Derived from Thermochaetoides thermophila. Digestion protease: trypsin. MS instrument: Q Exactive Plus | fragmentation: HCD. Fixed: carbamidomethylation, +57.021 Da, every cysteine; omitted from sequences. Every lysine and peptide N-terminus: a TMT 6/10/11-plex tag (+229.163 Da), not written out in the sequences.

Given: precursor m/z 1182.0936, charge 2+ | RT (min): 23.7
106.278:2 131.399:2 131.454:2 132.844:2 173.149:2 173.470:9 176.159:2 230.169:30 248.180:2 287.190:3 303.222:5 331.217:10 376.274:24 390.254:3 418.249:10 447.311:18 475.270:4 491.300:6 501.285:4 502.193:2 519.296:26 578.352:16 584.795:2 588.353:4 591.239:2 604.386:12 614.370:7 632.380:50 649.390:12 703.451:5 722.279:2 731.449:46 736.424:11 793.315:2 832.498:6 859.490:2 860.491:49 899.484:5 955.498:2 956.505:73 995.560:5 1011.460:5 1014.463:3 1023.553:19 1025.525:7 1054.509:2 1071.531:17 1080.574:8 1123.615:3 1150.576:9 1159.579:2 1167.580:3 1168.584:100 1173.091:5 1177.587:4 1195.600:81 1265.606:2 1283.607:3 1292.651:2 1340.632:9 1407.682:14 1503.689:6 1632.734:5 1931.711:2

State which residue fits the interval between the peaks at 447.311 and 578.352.
The gap amounts to 131.041; the matching residue is methionine (M) at residue mass 131.040.

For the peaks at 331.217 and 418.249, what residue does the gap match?
The residue matching the gap of 87.032 is serine (S), residue mass 87.032.

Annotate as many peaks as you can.
376.274 is y(1) +K | 447.311 is y(2) +A | 578.352 is y(3) +M | 649.390 is y(4) +A | 736.424 is y(5) +S | 899.484 is y(6) +Y | 956.505 is y(7) +G | 1071.531 is y(8) +N[Deamidated] | 1168.584 is y(9) +P | 584.795 is y(9)++ | 1283.607 is y(10) +D | 1340.632 is y(11) +G | 1503.689 is y(12) +Y | 1632.734 is y(13) +E | 331.217 is b(1) +T | 418.249 is b(2) +S | 519.296 is b(3) +T | 632.380 is b(4) +L | 731.449 is b(5) +V | 860.491 is b(6) +E | 1023.553 is b(7) +Y | 1080.574 is b(8) +G | 1195.600 is b(9) +D | 1292.651 is b(10) +P | 1407.682 is b(11) +N[Deamidated] | 1054.509 is y(8)-NH3 | 1150.576 is y(9)-H2O | 1265.606 is y(10)-H2O | 501.285 is b(3)-H2O | 614.370 is b(4)-H2O | 1177.587 is b(9)-H2O | 303.222 is a(1) | 390.254 is a(2) | 491.300 is a(3) | 604.386 is a(4) | 703.451 is a(5) | 832.498 is a(6) | 995.560 is a(7) | 1173.091 is p-H2O++ | 591.239 is internal-PN[Deamidated]GYSA | 230.169 is whole tag

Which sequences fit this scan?
TSTLVEYGDPN[Deamidated]GYSAMAK
How sure: secure, 99%

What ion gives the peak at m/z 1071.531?
The identity of the m/z 1071.531 peak is y(8): the last 8 residues (NGYSAMAK), charge 1+.

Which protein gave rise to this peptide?
Saccharopine dehydrogenase [NADP(+), L-glutamate-forming] (CTHT_0065790, G0SGC1, Chaetomium thermophilum), residues 380 to 397.